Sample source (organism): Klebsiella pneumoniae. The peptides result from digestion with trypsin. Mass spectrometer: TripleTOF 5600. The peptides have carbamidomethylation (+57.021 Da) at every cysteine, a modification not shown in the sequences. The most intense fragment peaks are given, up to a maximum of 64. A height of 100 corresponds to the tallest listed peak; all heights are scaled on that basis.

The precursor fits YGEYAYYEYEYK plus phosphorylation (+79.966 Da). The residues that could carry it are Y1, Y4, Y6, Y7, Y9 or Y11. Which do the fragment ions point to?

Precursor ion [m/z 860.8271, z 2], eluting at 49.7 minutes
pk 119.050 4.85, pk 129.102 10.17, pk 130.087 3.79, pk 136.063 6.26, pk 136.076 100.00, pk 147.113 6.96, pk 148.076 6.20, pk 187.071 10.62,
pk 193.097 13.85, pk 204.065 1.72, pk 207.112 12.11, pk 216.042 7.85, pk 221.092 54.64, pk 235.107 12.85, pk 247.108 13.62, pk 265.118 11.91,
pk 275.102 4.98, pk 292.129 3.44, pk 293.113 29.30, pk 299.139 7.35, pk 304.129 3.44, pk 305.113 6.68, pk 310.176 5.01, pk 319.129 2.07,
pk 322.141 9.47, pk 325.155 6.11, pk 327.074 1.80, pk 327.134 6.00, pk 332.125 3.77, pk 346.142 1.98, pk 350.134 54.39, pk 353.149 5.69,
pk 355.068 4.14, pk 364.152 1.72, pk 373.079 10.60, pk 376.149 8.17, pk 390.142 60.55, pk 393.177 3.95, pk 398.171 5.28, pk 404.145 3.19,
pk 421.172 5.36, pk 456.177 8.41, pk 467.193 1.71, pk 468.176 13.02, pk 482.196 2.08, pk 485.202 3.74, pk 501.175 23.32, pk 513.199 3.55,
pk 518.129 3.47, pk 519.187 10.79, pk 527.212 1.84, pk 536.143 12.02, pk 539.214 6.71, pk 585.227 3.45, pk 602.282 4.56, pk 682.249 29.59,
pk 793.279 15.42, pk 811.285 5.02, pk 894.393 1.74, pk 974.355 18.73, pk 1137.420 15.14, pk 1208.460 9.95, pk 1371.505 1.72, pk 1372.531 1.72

With the modification at Y11, the peptide reads YGEYAYYEYEY(ph)K. There is a fit between y2 at 390.142 and y3 at 519.187 and Y11, and none between y2 at 390.142 and y3 at 519.187 and Y9. ion(s): y2 at 390.142, y3 at 519.187 and y4 at 682.249 | fits: Y11 | does not fit: Y7. y2 at 390.142, y4 at 682.249 and y6 at 974.355 can be matched with the modification on Y11, but not with it on Y6.

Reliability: very high, 98%
Ion assignments:
* 129.102 = y1-H2O
* 130.087 = y1-NH3
* 136.076 = imm Y
* 147.113 = y1
* 187.071 = internal GE
* 193.097 = a2
* 207.112 = internal YA-CO
* 216.042 = imm Y(ph)
* 221.092 = b2
* 235.107 = internal YA
* 265.118 = internal EY-CO
* 275.102 = internal EY-H2O
* 293.113 = internal EY
* 299.139 = internal YY-CO
* 322.141 = a3
* 327.134 = internal YY
* 332.125 = b3-H2O
* 346.142 = internal EYA-H2O
* 350.134 = b3
* 355.068 = internal EY(ph)-H2O
* 364.152 = internal EYA
* 373.079 = internal EY(ph)
* 390.142 = y2
* 398.171 = internal YAY
* 421.172 = internal GEYA
* 456.177 = internal YYE
* 485.202 = a4
* 501.175 = y3-H2O
* 513.199 = b4
* 518.129 = internal YEY(ph)-H2O
* 519.187 = y3
* 527.212 = internal EYAY
* 536.143 = internal YEY(ph)
* 682.249 = y4
* 793.279 = y5-H2O
* 811.285 = y5
* 974.355 = y6
* 1137.420 = y7
* 1208.460 = y8